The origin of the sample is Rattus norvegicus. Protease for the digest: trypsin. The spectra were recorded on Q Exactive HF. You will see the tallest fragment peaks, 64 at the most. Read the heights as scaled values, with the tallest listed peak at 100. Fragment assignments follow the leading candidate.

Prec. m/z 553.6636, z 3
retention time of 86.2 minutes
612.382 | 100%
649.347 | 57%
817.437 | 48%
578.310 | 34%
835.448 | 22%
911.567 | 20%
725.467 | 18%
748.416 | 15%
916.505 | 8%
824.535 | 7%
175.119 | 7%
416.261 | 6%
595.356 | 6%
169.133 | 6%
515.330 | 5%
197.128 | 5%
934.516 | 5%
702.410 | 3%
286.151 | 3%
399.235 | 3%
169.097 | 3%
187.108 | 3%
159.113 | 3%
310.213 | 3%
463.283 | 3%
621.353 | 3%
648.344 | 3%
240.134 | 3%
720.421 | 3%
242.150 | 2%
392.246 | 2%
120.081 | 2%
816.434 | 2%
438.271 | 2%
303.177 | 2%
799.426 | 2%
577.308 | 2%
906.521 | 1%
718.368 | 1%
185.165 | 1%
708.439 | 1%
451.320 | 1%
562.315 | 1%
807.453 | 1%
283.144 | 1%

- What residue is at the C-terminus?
  Arginine, R.

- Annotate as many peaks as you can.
  175.119 -> y1+, 303.177 -> y2+, 416.261 -> y3+, 515.330 -> y4+, 612.382 -> y5+, 725.467 -> y6+, 824.535 -> y7+, 911.567 -> y8+, 392.246 -> b1+, 463.283 -> b2+, 578.310 -> b3+, 649.347 -> b4+, 748.416 -> b5+, 835.448 -> b6+, 934.516 -> b7+, 286.151 -> y2-NH3+, 399.235 -> y3-NH3+, 595.356 -> y5-NH3+, 708.439 -> y6-NH3+, 817.437 -> b6-H2O+, 916.505 -> b7-H2O+, 621.353 -> a4+, 720.421 -> a5+, 807.453 -> a6+, 906.521 -> a7+, 159.113 -> VS-CO internal, 169.097 -> VS-H2O internal, 169.133 -> PV-CO internal, 187.108 -> VS internal, 197.128 -> PV internal, 242.150 -> LQ internal, 310.213 -> VIP internal, 438.271 -> PVLQ internal

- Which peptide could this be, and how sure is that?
  [+304.2071]-SADAVSVIPVLQR, confident

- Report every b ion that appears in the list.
  b1, b2, b3, b4, b5, b6 and b7.

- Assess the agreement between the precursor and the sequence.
  The error is +0.1 ppm relative to the theoretical m/z of 553.6635.

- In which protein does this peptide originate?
  ADP-sugar pyrophosphatase (Nudt5, Q6AY63), residues 58 to 70.